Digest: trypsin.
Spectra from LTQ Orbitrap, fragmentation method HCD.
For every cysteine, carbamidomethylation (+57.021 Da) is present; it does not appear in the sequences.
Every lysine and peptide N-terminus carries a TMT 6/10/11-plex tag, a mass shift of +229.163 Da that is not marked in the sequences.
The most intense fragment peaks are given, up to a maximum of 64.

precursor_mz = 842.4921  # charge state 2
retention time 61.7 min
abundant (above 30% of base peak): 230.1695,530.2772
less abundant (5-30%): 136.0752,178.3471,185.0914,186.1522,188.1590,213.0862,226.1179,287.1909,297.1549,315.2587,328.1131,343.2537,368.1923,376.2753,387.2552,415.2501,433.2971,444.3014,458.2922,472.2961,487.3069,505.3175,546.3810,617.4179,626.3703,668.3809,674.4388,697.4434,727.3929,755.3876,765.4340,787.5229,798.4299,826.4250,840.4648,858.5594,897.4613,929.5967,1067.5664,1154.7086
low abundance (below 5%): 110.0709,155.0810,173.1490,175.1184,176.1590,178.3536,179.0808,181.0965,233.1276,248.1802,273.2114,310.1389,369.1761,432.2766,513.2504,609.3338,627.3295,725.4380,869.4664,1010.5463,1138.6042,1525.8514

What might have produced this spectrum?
{"GQDPQAALGALGK": 0.99}

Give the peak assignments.
185.0914 is internal DP-CO; 213.0862 is internal DP; 226.1179 is internal PQ; 230.1695 is cleaved tag; 287.1909 is b1; 297.1549 is internal PQA; 368.1923 is internal PQAA; 376.2753 is y1; 387.2552 is a2; 415.2501 is b2; 433.2971 is y2; 513.2504 is b3-NH3; 530.2772 is b3; 546.3810 is y3; 617.4179 is y4; 626.3703 is y11-H2O++; 627.3295 is b4; 674.4388 is y5; 727.3929 is a5; 755.3876 is b5; 787.5229 is y6; 798.4299 is a6; 826.4250 is b6; 858.5594 is y7; 869.4664 is a7; 897.4613 is b7; 929.5967 is y8; 1010.5463 is b8; 1067.5664 is b9; 1138.6042 is b10; 1154.7086 is y10